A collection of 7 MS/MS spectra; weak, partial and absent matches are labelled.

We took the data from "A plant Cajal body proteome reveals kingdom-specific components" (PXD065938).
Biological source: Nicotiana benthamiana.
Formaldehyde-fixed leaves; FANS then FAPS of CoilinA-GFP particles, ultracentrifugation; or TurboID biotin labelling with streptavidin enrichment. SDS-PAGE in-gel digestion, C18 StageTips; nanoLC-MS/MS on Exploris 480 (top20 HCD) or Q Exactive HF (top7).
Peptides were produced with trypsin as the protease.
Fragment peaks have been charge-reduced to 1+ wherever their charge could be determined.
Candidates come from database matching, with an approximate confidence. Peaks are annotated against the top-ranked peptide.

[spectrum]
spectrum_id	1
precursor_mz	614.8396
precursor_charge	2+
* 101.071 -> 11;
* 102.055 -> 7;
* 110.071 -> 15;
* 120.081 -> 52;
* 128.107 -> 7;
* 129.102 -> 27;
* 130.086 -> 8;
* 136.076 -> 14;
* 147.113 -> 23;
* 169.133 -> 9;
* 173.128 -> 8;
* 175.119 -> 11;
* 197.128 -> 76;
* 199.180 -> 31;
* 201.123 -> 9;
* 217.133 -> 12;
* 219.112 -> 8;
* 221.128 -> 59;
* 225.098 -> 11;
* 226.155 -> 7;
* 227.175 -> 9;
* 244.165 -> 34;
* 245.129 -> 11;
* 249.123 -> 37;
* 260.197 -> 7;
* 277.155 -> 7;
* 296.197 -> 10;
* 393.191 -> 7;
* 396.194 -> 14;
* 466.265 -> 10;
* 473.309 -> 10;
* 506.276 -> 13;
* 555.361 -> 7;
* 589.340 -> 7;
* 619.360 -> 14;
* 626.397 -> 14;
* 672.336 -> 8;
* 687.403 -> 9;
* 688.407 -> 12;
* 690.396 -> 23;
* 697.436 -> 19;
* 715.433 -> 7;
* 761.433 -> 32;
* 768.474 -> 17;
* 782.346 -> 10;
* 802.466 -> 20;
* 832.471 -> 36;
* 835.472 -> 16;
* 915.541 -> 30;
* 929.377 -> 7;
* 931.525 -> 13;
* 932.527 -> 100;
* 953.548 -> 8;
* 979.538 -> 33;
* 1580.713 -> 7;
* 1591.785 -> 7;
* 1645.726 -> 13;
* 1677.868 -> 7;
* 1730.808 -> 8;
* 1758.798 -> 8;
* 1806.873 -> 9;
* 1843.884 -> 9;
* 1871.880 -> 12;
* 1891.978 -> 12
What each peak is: 175.119: y1 +R | 393.191: y3 +AM(ox) | 506.276: y4 +L | 619.360: y5 +I | 690.396: y6 +A | 761.433: y7 +A | 832.471: y8 +A | 979.538: y9 +F | 249.123: b2 +TF | 396.194: b3 +F | 835.472: b8 | 555.361: y5-CH4SO | 626.397: y6-CH4SO | 697.436: y7-CH4SO | 768.474: y8-CH4SO | 915.541: y9-CH4SO | 221.128: a2 | 120.081: Imm-F
Potential peptides:
- TFFAAAILAM(ox)R isolated at M+1 (high)
Monoisotopic mass: 1226.6482 Da
Observed mass: 1227.665 Da (M+1 peak)

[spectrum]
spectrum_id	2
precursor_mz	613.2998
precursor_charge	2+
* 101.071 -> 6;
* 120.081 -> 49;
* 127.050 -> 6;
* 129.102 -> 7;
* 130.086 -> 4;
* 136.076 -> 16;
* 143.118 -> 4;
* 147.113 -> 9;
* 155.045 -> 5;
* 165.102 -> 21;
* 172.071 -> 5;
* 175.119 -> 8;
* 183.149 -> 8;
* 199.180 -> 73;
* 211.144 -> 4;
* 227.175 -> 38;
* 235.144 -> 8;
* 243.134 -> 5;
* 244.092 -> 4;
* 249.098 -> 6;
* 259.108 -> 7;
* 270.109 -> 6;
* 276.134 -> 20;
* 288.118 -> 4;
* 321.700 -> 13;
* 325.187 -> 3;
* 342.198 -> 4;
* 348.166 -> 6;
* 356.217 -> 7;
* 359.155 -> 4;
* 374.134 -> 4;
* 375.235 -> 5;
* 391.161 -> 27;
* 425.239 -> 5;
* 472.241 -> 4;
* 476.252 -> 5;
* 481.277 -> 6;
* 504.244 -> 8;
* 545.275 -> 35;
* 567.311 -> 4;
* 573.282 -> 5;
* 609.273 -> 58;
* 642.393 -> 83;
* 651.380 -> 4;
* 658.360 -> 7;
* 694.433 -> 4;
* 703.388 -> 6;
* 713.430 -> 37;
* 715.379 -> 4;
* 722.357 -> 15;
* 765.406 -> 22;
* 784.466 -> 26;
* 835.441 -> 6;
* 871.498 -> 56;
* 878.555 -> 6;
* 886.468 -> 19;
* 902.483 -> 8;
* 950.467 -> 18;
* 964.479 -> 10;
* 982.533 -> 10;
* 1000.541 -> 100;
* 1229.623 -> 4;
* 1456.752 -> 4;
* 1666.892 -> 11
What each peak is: 147.113: y1 +K | 609.273: y5 | 722.357: y6 +L | 835.441: y7 +L | 950.467: y8 +D | 276.134: b2 +FQ | 391.161: b3 +D | 504.244: b4 +L | 129.102: y1-H2O | 130.086: y1-NH3 | 545.275: y5-CH4SO | 658.360: y6-CH4SO | 886.468: y8-CH4SO | 259.108: b2-NH3 | 374.134: b3-NH3 | 476.252: a4 | 101.071: Imm-Q | 120.081: Imm-F
Potential peptides:
- FQDLLPSM(ox)MK (moderate)
- FQDLLPAM(diox)MK (very low)
- FQDLLPAMM(diox)K (very low)
Observed mass: 1224.585 Da

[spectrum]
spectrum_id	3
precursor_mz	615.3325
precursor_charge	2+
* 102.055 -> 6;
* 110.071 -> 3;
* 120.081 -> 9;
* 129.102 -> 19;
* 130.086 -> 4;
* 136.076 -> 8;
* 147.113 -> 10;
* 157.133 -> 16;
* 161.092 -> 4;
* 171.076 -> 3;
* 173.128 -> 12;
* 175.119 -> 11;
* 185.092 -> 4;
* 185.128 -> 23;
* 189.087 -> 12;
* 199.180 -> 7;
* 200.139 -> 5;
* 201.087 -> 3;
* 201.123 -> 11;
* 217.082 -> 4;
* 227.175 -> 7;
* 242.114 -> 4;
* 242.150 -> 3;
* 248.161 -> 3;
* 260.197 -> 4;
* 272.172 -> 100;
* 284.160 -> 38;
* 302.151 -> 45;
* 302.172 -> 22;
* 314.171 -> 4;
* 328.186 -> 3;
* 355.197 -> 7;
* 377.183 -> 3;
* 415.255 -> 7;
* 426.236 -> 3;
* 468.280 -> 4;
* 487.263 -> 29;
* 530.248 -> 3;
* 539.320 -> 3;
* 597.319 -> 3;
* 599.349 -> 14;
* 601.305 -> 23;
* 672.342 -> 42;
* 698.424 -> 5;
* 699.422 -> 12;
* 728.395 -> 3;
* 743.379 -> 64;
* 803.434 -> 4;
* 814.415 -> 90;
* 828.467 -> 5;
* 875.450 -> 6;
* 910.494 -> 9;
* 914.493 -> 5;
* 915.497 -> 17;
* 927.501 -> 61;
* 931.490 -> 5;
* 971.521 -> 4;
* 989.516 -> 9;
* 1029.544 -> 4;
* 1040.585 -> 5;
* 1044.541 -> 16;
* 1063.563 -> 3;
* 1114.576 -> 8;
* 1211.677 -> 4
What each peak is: 175.119: y1 +R | 487.263: y5 | 601.305: y6 +N | 672.342: y7 +A | 743.379: y8 +A | 814.415: y9 +A | 927.501: y10 +L | 1040.585: y11 +I | 189.087: b2 +TS | 302.172: b3 +I | 415.255: b4 +L | 171.076: b2-H2O | 284.160: b3-H2O | 468.280: b5-H2O | 539.320: b6-H2O | 161.092: a2 | 157.133: LA-CO internal | 173.128: SI-CO internal | 185.128: LA internal | 199.180: IL-CO internal | 201.123: SI internal | 227.175: IL internal
Potential peptides:
- TSILAAANPTGGR isolated at M+1 (high)
Monoisotopic mass: 1227.6571 Da
Observed mass: 1228.650 Da (M+1 peak)

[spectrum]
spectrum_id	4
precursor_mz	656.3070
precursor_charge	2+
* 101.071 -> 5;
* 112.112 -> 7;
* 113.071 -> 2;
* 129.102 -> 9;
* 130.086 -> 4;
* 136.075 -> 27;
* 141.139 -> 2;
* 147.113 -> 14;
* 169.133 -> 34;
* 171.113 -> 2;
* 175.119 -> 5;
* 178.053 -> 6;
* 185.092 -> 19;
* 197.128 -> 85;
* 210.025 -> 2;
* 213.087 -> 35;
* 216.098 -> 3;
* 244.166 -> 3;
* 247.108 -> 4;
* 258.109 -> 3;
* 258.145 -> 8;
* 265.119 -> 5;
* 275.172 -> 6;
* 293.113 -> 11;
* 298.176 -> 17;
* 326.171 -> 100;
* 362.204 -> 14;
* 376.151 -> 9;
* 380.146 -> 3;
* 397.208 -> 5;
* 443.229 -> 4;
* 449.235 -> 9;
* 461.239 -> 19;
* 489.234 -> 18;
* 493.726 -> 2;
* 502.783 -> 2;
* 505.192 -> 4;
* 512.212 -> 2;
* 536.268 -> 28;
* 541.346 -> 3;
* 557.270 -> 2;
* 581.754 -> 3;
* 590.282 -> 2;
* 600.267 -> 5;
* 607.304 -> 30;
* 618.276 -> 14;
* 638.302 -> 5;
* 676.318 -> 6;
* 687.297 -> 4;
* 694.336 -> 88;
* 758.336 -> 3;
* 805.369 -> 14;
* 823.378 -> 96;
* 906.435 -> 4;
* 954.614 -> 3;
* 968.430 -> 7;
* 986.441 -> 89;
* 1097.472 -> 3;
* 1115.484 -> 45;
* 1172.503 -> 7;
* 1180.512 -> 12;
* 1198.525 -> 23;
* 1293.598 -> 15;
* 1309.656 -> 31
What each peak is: 147.113: y1 +K | 275.172: y2 +Q | 362.204: y3 +S | 449.235: y4 +S | 536.268: y5 +S | 607.304: y6 +A | 694.336: y7 +S | 823.378: y8 +E | 986.441: y9 +Y | 493.726: y9²⁺ | 1115.484: y10 +E | 1172.503: y11 +G | 197.128: b2 +(+26)-LG | 326.171: b3 +E | 489.234: b4 +Y | 618.276: b5 +E | 129.102: y1-H2O | 130.086: y1-NH3 | 258.145: y2-NH3 | 590.282: y6-NH3 | 805.369: y8-H2O | 968.430: y9-H2O | 1097.472: y10-H2O | 600.267: b5-H2O | 687.297: b6-H2O | 758.336: b7-H2O | 112.112: a1 | 169.133: a2 | 298.176: a3 | 461.239: a4 | 216.098: SQ internal | 265.119: EY-CO internal | 293.113: EY internal | 380.146: YES internal | 101.071: Imm-Q | 136.075: Imm-Y
Potential peptides:
- (+26)-LGEYESASSSQK (moderate)
Observed mass: 1310.599 Da

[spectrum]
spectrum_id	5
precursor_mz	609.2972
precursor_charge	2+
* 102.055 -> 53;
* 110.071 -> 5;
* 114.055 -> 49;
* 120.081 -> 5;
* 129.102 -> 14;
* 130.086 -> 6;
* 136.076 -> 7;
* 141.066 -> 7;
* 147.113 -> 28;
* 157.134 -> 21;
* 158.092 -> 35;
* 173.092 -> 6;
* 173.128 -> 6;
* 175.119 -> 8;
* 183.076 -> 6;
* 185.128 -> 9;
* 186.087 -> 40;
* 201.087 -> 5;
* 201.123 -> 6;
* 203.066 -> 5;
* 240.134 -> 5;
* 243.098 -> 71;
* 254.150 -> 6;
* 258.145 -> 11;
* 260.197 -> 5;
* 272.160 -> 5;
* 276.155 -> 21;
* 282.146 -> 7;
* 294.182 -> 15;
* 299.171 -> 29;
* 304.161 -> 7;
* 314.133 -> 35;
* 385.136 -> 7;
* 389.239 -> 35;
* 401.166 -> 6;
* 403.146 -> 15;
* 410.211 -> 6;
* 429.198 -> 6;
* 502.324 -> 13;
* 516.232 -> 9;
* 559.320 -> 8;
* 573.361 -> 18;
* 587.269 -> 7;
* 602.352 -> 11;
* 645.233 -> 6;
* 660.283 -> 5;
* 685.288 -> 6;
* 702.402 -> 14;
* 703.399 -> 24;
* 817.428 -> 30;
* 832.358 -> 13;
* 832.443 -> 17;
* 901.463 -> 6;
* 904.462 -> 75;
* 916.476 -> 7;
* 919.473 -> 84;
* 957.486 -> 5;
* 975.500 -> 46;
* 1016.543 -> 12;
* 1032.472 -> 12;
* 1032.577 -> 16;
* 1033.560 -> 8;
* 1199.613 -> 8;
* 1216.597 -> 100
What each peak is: 175.119: y1 +R | 304.161: y2 +E | 685.288: y5 +EHD | 832.358: y6 +F | 1032.472: y8 +SI | 185.128: b2 +AI | 272.160: b3 +S | 158.092: y1-NH3 | 254.150: b3-H2O | 157.134: a2 | 1216.597: precursor | 102.055: Imm-E | 110.071: Imm-H | 120.081: Imm-F
Potential peptides:
- AISIFEHDER isolated at M+1 (low)
Observed mass: 1216.580 Da (M+1 peak)

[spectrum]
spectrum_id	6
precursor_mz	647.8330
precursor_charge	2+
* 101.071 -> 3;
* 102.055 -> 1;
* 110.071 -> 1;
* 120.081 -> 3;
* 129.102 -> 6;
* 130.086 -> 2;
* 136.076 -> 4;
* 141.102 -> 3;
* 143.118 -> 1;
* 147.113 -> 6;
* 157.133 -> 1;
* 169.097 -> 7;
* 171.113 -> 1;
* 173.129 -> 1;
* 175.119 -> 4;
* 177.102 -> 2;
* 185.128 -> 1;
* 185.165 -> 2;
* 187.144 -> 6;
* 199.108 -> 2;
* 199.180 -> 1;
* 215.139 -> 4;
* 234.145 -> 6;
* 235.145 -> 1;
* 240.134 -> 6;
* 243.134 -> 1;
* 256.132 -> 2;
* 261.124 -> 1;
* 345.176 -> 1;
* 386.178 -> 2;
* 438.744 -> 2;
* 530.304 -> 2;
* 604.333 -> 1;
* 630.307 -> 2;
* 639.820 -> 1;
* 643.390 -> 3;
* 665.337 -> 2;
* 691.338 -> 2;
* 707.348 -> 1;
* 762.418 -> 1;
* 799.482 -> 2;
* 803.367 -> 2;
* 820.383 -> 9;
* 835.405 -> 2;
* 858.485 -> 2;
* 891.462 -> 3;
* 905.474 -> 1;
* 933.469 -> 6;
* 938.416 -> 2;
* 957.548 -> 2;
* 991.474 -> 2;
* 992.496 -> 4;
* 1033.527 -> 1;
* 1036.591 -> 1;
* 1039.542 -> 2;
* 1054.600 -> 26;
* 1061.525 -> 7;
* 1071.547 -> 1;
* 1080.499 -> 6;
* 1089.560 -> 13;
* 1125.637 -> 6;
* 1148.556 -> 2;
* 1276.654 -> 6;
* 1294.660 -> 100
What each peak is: 147.113: y1 +K | 234.145: y2 +S | 604.333: y5 +EIQ | 691.338: b5 | 820.383: b6 +E | 933.469: b7 +I | 1061.525: b8 +Q | 1148.556: b9 +S | 129.102: y1-H2O | 130.086: y1-NH3 | 345.176: y3-NH3 | 905.474: a7 | 1033.527: a8 | 1294.660: precursor | 101.071: Imm-Q | 102.055: Imm-E | 136.076: Imm-Y
Potential peptides:
- (ac)-RLTYDEIQSK (moderate)
Observed mass: 1293.651 Da

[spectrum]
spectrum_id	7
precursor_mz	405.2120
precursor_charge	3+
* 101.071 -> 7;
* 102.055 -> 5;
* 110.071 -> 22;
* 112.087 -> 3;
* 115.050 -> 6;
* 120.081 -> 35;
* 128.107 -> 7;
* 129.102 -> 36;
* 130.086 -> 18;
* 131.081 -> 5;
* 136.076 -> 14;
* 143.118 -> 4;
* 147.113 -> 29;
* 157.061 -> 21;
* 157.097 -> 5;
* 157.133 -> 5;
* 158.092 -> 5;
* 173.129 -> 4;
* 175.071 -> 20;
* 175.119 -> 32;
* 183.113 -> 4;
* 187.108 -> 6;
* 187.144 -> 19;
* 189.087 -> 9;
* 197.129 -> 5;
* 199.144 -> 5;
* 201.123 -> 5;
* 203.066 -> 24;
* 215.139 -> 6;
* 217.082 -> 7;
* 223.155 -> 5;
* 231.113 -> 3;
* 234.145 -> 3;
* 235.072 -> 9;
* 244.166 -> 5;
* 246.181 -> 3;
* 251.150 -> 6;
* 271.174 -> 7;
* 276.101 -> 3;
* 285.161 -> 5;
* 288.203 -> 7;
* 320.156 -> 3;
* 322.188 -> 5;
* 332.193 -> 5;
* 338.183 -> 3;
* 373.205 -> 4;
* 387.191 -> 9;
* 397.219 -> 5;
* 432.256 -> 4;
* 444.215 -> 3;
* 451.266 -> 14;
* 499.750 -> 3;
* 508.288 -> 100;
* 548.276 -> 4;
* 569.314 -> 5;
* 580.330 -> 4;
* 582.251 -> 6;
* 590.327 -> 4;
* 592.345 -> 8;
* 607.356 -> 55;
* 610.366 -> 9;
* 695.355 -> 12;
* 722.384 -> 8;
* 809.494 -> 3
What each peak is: 147.113: y1 +K | 246.181: y2 +V | 499.750: y10²⁺ | 215.139: b2 +TI | 387.191: b4 +DG | 444.215: b5 +G | 129.102: y1-H2O | 130.086: y1-NH3 | 197.129: b2-H2O | 187.144: a2 | 110.071: Imm-H
Potential peptides:
- TIDGGTHIDGVK isolated at M+1 (low)
Observed mass: 1212.614 Da (M+1 peak)